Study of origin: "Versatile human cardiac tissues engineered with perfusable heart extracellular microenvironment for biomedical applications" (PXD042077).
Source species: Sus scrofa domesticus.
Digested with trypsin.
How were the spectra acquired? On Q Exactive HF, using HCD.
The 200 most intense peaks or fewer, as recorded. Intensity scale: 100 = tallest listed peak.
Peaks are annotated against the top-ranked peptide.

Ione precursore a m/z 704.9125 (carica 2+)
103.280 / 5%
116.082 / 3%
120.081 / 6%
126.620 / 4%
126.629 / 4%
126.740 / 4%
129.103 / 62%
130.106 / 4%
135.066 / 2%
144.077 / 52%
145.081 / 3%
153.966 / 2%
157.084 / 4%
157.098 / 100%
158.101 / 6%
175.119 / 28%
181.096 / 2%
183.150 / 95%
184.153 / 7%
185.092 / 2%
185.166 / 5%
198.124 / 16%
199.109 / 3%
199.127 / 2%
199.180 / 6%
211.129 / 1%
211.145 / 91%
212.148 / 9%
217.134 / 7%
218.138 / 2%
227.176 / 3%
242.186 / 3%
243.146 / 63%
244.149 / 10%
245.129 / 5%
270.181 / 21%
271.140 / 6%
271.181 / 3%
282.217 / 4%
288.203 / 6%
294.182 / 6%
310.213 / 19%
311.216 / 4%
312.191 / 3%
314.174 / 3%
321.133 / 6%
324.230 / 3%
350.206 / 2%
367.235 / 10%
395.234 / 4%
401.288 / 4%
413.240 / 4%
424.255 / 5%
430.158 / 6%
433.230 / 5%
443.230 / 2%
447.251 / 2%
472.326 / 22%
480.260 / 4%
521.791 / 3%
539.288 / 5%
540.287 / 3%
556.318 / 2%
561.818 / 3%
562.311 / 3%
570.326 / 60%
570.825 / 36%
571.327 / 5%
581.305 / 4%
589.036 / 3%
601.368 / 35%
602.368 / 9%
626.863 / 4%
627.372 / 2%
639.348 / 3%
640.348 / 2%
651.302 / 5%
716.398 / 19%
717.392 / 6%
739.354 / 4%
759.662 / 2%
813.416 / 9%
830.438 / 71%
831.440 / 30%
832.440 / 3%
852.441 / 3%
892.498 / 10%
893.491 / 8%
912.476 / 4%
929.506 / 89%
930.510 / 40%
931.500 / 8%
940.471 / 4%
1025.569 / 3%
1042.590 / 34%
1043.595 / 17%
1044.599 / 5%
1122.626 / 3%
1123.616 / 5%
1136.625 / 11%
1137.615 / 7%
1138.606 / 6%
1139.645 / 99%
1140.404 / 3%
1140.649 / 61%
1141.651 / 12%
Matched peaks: a1 129.103 | a1 iso1 130.106 | b1 157.098 | b1 iso1 158.101 | y1 175.119 | internal LP-CO 183.150 | internal LP-CO iso1 184.153 | internal LI-CO 199.180 | internal LP 211.145 | internal LP iso1 212.148 | internal LI 227.176 | a2 242.186 | b2 270.181 | y2 288.203 | internal PLV 310.213 | internal PLV iso1 311.216 | internal LPL 324.230 | b3 367.235 | y3 401.288 | internal PLVN 424.255 | internal NDEA 430.158 | y4 472.326 | y10-NH3++ 561.818 | y10++ 570.326 | y10++ iso1 570.825 | y10++ iso2 571.327 | y5 601.368 | y5 iso1 602.368 | y11++ 626.863 | y6 716.398 | y7-NH3 813.416 | y7 830.438 | y7 iso1 831.440 | y7 iso2 832.440 | y8-NH3 912.476 | y8 929.506 | y8 iso1 930.510 | y9-NH3 1025.569 | y9 1042.590 | y9 iso1 1043.595 | y9 iso2 1044.599 | y10-NH3 1122.626 | y10 1139.645 | y10 iso1 1140.649 | y10 iso2 1141.651
Peptide: (carb)-LLPLVNDEALIR (fairly confident)
Modifications: carbamylation on the N-terminus
Molecular formula: C63H109N17O19
Monoisotopic mass: 1407.8086 Da
Precursor mass error: +1.3 ppm
Intensity explained: 76%